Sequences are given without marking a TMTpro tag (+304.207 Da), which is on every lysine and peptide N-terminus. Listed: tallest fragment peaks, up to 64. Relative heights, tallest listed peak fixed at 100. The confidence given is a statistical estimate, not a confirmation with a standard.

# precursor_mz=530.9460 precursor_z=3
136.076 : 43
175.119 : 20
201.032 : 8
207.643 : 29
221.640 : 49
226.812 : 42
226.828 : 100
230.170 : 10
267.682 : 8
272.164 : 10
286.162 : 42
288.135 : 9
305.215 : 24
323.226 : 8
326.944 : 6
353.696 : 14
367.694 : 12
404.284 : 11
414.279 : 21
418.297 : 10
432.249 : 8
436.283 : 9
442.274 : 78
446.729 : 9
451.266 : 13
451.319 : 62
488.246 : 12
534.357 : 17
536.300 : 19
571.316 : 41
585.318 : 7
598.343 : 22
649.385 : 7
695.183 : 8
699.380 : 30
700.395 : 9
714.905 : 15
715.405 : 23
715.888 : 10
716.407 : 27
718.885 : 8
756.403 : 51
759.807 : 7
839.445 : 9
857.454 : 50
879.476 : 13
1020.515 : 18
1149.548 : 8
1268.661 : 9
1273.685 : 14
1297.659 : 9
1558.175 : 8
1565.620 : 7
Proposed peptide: HEYTGTFYLR
Reliability: 99%
Modified residues: only the fixed ones
Calculated mass: 1589.8163 Da
Error: -0.1 ppm
Matched intensity: 47%
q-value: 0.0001
From protein: Aerobactin siderophore biosynthesis protein iucA (iucA, Q6MMQ0)
Location: 64-73
Organism: Bdellovibrio bacteriovorus
Precursor neutral mass: 1589.816 Da
Residues whose order the peaks leave open: T6-F7, Y8-L9
Fragment annotation: 442.274 = b1, 756.403 = y6, 857.454 = y7, 221.640 = b1++, 136.076 = Y immonium, 286.162 = b2++, 571.316 = b2, 699.380 = y5, 305.215 = intact tag, 414.279 = a1, 175.119 = y1, 1020.515 = y8, 451.266 = y3, 367.694 = b3++, 488.246 = b6-H2O++, 446.729 = b5++, 839.445 = y7-H2O, 1149.548 = y9

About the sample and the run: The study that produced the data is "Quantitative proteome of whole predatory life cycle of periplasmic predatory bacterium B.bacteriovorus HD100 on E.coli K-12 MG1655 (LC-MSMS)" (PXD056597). The material is from Bdellovibrio bacteriovorus HD100. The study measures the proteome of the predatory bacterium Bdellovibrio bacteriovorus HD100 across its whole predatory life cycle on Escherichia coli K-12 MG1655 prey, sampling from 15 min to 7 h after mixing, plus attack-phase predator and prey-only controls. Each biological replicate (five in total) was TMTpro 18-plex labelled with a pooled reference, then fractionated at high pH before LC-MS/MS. Experimental condition: strain: HD100 and K-12 MG1655; material: cell pellet; genotype: wild type; medium: Ca/HEPES buffer. Protein digestion was performed with trypsin. Acquired on Orbitrap Fusion Lumos.